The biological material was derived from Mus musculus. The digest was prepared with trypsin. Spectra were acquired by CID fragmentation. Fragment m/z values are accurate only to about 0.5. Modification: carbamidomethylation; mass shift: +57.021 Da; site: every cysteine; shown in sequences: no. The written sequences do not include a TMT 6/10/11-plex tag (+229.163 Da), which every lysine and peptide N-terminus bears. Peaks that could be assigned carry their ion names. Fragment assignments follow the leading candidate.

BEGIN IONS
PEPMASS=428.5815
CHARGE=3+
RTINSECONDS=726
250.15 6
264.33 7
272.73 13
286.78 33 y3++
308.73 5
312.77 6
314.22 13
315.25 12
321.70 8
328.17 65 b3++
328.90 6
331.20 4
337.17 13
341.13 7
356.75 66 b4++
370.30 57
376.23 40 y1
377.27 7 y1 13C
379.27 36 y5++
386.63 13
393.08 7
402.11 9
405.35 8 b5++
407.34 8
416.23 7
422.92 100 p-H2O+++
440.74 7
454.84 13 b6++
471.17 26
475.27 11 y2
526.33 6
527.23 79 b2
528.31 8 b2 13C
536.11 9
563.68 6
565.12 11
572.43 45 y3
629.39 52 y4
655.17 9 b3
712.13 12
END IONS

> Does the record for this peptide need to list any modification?
Modifications to report: none.

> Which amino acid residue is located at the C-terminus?
Lysine, i.e. K.

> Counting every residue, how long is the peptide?
7 residues.

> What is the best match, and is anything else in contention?
CHQGPVK
Certainty: confident
Could also be: n/a

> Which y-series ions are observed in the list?
y1, y2, y3, y4 and y5.